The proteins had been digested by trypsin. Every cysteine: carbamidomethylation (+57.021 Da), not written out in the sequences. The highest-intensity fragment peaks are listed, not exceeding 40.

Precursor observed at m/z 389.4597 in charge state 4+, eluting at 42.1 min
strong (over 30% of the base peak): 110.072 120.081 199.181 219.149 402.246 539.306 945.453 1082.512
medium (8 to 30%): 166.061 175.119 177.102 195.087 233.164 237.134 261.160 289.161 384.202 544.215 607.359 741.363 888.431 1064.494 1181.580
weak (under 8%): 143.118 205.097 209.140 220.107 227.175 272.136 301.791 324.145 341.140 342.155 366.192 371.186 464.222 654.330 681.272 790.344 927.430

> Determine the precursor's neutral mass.
Applying (m/z − 1.00728) × 4 yields 1553.810 Da.

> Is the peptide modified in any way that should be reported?
No, none to report.

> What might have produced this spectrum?
LIFVHGFSDHINR (confidence 99%)

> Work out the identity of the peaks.
110.072 imm(H), 120.081 imm(F), 175.119 y1, 177.102 int(GF-CO), 195.087 int(HG), 199.181 a2, 205.097 int(GF), 209.140 int(VH-CO), 227.175 b2, 233.164 int(IF-CO), 237.134 int(VH), 261.160 int(IF), 272.136 y2-NH3, 289.161 y2, 342.155 int(HGF), 371.186 y6^2+, 384.202 int(FVH), 402.246 y3, 464.222 y8-H2O^2+, 539.306 y4, 654.330 y5, 741.363 y6, 888.431 y7, 945.453 y8, 1064.494 y9-H2O, 1082.512 y9, 1181.580 y10

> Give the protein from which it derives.
Serine aminopeptidase S33 domain-containing protein (SMACR_06635, A0A8S8ZP31), residues 31 to 43.

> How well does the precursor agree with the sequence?
Using the theoretical m/z of 389.4599, one obtains an error of -0.4 ppm.

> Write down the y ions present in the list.
y1, y2, y3, y4, y5, y6, y7, y8, y9 and y10.